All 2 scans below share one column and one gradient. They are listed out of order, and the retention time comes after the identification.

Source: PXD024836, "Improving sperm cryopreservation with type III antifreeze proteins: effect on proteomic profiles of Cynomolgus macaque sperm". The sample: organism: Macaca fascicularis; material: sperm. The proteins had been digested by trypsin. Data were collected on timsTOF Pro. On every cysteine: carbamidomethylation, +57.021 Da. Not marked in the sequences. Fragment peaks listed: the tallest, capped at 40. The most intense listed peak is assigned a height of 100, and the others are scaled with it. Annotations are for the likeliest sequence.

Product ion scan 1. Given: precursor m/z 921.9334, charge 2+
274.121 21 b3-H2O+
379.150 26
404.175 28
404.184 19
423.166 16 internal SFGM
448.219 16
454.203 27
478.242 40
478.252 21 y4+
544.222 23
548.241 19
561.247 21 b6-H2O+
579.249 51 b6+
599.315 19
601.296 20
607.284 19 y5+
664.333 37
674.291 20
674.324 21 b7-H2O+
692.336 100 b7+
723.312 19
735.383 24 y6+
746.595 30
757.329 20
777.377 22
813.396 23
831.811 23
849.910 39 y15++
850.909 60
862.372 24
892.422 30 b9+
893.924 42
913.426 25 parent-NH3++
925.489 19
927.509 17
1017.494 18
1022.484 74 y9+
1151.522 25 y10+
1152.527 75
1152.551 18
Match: GSFGMVIEATDKETETK
Estimated confidence: 99%
tR = 31.1 min

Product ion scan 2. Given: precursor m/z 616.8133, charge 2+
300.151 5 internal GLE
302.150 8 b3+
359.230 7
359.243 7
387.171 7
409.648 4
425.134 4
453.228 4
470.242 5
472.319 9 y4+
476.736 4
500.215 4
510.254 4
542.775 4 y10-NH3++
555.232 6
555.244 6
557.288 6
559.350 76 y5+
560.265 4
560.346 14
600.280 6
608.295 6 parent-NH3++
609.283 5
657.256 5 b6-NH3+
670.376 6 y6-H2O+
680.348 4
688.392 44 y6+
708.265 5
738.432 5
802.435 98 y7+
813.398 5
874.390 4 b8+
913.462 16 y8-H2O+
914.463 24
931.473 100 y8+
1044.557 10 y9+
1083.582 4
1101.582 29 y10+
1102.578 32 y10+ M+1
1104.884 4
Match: MGLENESLLAR
Estimated confidence: 99%
tR = 34.3 min